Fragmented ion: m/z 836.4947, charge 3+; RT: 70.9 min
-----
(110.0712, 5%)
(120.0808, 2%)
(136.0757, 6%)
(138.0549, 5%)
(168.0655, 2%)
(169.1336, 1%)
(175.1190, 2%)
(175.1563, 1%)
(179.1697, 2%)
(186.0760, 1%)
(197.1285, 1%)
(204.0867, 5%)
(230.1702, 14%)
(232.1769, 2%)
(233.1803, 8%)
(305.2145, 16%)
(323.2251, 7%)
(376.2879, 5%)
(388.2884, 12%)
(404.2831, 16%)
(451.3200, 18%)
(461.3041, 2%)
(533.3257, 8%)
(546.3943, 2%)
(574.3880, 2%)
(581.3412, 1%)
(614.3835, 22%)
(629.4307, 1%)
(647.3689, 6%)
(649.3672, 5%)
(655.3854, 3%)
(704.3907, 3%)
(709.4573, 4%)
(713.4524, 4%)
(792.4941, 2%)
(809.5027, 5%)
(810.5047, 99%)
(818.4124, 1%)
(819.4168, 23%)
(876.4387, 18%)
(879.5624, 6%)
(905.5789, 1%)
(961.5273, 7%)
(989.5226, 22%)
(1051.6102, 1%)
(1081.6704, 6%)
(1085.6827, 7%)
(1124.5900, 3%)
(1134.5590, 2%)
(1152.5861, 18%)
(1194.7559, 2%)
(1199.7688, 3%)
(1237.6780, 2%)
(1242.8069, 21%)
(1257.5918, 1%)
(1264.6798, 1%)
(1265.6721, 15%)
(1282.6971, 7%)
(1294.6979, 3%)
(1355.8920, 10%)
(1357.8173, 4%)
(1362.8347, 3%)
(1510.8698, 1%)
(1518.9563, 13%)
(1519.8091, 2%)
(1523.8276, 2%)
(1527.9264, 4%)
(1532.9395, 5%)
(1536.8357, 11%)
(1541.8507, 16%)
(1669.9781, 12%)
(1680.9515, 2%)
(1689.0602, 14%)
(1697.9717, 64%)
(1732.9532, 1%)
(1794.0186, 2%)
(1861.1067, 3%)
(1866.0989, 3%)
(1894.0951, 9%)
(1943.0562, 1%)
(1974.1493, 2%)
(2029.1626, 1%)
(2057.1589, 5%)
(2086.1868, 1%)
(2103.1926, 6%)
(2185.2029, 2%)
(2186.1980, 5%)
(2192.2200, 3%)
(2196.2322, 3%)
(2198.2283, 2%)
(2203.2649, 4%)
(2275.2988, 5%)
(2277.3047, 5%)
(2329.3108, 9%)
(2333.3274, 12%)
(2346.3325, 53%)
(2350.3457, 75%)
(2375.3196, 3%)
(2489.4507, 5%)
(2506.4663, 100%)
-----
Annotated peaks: y1 (451.32), y2 (614.38), y3 (713.45), y4 (810.50), y5 (1242.81), y6 (1355.89), y7 (1518.96), y9 (1689.06), y11 (1861.11), b1 (404.28), b2 (533.33), b3 (647.37), b4 (704.39), b5 (819.42), b6 (876.44), b7 (989.52), b8 (1152.59), b9 (1265.67), b10 (1697.97), b12 (1894.10), b13 (2057.16), y4-H2O (792.49), y13-H2O (2086.19), b10-NH3 (1680.95), a1 (376.29), a7 (961.53), a8 (1124.59), a9 (1237.68), a10 (1669.98), a12 (1866.10), a13 (2029.16), internal PV-CO (169.13), internal PV (197.13), internal LK[+304.2071] (546.39), internal K[+304.2071]PV (629.43), internal YLK[+304.2071] (709.46), Imm-Y (136.08), whole tag (305.21)
Putative peptide: [+304.2071]-VENGDGIYLK[+304.2071]PVYK[+304.2071]
Match confidence: secure, 99%
Molecular formula: C98[13C]21H190N20[15N]6O31
Precursor error: +0.2 ppm
Source protein: Complement factor H (Cfh, Q91YB6)
Residues: 215-228
Species: Rattus norvegicus
Order taken from the database: none

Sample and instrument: The sample was obtained from Rattus norvegicus. The sample: material: hippocampus; time: young adult (8 weeks old at start); tmt mix: ethanol gavage and water gavage rats; fraction: 10. Digestion protease: trypsin. Run on Q Exactive HF.